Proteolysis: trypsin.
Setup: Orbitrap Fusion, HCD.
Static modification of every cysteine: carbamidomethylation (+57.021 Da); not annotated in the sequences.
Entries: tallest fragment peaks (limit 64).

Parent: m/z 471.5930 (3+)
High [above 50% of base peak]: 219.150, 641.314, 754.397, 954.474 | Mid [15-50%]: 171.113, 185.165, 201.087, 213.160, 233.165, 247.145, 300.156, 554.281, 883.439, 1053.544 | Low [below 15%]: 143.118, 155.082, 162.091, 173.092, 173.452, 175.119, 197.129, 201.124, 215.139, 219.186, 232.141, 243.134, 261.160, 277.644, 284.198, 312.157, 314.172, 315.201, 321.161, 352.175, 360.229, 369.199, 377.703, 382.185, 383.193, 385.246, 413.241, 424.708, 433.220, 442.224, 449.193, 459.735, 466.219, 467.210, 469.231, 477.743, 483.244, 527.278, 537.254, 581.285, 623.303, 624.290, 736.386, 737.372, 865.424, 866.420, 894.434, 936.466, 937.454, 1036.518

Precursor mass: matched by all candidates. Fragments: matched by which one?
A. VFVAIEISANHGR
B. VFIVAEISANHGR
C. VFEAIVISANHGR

B = VFIVAEISANHGR. b and y ion matches: 13 for A, 18 for B and 11 for C.

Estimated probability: 0.99
Ions assigned: 175.119 y1, 232.141 y2, 369.199 y3, 483.244 y4, 554.281 y5, 277.644 y5^2, 641.314 y6, 321.161 y6^2, 754.397 y7, 377.703 y7^2, 883.439 y8, 442.224 y8^2, 954.474 y9, 477.743 y9^2, 1053.544 y10, 527.278 y10^2, 247.145 b2, 360.229 b3, 352.175 y3-NH3, 466.219 y4-NH3, 537.254 y5-NH3, 623.303 y6-H2O, 624.290 y6-NH3, 312.157 y6-H2O^2, 736.386 y7-H2O, 737.372 y7-NH3, 865.424 y8-H2O, 866.420 y8-NH3, 433.220 y8-H2O^2, 936.466 y9-H2O, 937.454 y9-NH3, 469.231 y9-NH3^2, 1036.518 y10-NH3, 219.150 a2, 143.118 int VA-CO, 171.113 int VA, 173.092 int AE-CO, 185.165 int IV-CO, 201.087 int AE, 201.124 int IS, 213.160 int IV, 215.139 int EI-CO, 233.165 int FI-CO, 243.134 int EI, 261.160 int FI, 284.198 int IVA, 300.156 int VAE, 314.172 int AEI, 413.241 int IVAE